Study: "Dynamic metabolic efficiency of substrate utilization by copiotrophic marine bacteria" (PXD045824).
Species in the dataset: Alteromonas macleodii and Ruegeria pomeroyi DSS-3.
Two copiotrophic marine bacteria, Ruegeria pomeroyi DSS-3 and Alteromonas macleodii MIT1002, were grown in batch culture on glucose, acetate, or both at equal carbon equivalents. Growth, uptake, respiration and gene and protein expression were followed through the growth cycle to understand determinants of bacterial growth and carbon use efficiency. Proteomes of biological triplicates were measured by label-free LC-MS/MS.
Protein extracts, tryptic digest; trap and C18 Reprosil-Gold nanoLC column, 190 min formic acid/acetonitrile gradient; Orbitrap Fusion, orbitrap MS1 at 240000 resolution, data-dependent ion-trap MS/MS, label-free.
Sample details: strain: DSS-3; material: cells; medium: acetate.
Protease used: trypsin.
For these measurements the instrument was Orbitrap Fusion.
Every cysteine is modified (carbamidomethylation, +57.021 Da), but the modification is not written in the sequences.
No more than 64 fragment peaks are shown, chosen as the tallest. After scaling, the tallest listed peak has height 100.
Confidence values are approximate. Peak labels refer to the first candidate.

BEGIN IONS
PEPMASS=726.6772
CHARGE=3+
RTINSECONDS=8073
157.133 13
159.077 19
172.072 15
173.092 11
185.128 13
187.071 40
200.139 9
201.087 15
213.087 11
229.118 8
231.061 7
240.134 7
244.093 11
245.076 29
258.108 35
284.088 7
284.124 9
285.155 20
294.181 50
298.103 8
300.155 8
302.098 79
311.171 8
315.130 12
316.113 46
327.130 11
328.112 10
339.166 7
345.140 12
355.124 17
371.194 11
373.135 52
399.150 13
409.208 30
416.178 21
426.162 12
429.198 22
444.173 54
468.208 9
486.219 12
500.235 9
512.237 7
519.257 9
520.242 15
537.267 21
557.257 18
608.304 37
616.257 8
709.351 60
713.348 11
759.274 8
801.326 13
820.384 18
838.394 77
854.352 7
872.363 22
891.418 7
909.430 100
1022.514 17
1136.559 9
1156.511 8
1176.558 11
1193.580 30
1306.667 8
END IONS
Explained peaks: int(AI-CO) at 157.133, a2 at 159.077, int(GN) at 172.072, int(TA) at 173.092, int(AI) at 185.128, b2 at 187.071, int(EA) at 201.087, int(ID) at 229.118, int(DD) at 231.061, int(QD) at 244.093, int(DE) at 245.076, int(DAA) at 258.108, b3-H2O at 284.088, int(LGN) at 285.155, y2 at 294.181, int(DEA-H2O) at 298.103, int(AID) at 300.155, b3 at 302.098, int(AQD) at 315.130, int(DEA) at 316.113, a4 at 345.140, b4-H2O at 355.124, int(DAAI) at 371.194, b4 at 373.135, y3 at 409.208, a5 at 416.178, b5-H2O at 426.162, int(AIDE) at 429.198, b5 at 444.173, y4-H2O at 519.257, y4-NH3 at 520.242, y4 at 537.267, b6 at 557.257, y5 at 608.304, y6 at 709.351, b8 at 801.326, y7-H2O at 820.384, y7 at 838.394, b9-H2O at 854.352, b9 at 872.363, y8-H2O at 891.418, y8 at 909.430, y9 at 1022.514, y10 at 1136.559, b12 at 1156.511, y11-NH3 at 1176.558, y11 at 1193.580, y12 at 1306.667
Potential peptides:
* ADDAAIDEALGNLAETAQDFK 99%
Mods: none | Molecular formula: C92H144N24O37 | Theoretical neutral mass: 2177.0124 Da | Explained intensity: 89% | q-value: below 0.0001 | Neutral mass: 2177.010 Da